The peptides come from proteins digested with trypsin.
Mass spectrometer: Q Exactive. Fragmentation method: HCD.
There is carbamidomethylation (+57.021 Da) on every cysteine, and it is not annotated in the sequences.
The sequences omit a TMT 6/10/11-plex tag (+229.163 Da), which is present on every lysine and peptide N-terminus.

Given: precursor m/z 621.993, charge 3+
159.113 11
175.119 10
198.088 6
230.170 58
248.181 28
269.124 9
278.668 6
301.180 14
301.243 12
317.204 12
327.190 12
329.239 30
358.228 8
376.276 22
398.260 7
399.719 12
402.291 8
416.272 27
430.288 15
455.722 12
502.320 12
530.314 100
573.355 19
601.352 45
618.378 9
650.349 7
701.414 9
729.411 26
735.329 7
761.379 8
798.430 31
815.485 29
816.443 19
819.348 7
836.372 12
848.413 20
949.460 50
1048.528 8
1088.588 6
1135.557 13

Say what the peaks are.
761.379: y6 | 848.413: y7 | 949.460: y8 | 1048.528: y9 | 1135.557: y10 | 329.239: b1 | 416.272: b2 | 530.314: b3 | 601.352: b4 | 729.411: b5 | 816.443: b6 | 398.260: b2-H2O | 798.430: b6-H2O | 301.243: a1 | 502.320: a3 | 573.355: a4 | 701.414: a5 | 230.170: intact tag

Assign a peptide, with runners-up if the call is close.
VSNAQSVTSERETNI
ID confidence: 99%

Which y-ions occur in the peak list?
y6, y7, y8, y9 and y10.

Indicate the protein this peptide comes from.
Monocarboxylate transporter 2 (SLC16A7, O60669), residues 464 to 478.